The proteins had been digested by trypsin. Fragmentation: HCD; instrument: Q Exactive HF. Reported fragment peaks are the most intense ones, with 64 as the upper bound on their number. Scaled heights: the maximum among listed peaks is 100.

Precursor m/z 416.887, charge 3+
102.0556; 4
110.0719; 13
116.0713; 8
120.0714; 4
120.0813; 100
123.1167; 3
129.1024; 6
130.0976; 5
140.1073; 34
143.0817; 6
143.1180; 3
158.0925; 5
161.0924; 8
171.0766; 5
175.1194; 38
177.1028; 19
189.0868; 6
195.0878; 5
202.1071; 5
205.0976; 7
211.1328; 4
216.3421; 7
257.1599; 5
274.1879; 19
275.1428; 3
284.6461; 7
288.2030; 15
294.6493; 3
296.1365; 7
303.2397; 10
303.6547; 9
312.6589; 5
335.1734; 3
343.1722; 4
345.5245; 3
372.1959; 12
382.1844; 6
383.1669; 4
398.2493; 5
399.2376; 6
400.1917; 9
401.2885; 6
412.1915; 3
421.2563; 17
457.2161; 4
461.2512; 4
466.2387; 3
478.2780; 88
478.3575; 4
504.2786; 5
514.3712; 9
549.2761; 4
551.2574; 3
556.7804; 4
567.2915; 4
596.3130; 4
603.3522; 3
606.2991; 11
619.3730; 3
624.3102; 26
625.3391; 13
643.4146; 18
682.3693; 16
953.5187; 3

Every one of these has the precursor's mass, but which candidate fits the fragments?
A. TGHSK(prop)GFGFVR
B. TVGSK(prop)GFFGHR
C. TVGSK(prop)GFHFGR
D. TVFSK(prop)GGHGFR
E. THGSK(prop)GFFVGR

Choice A (TGHSK(prop)GFGFVR).

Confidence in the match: good
Peak assignments: 110.0719: imm(H) | 120.0813: imm(F) | 158.0925: y1-NH3+ | 175.1194: y1+ | 177.1028: internal-GF-CO | 195.0878: internal-GH | 205.0976: internal-GF | 211.1328: y3++ | 257.1599: y2-NH3+ | 274.1879: y2+ | 275.1428: b5-H2O++ | 296.1365: b3+ | 303.6547: b6-H2O++ | 312.6589: b6++ | 383.1669: b4+ | 421.2563: y3+ | 461.2512: y4-NH3+ | 466.2387: internal-GHSK(prop) | 478.2780: y4+ | 549.2761: b5-H2O+ | 567.2915: b5+ | 596.3130: a6+ | 606.2991: b6-H2O+ | 624.3102: b6+ | 625.3391: y5+ | 682.3693: y6+ | 953.5187: y8+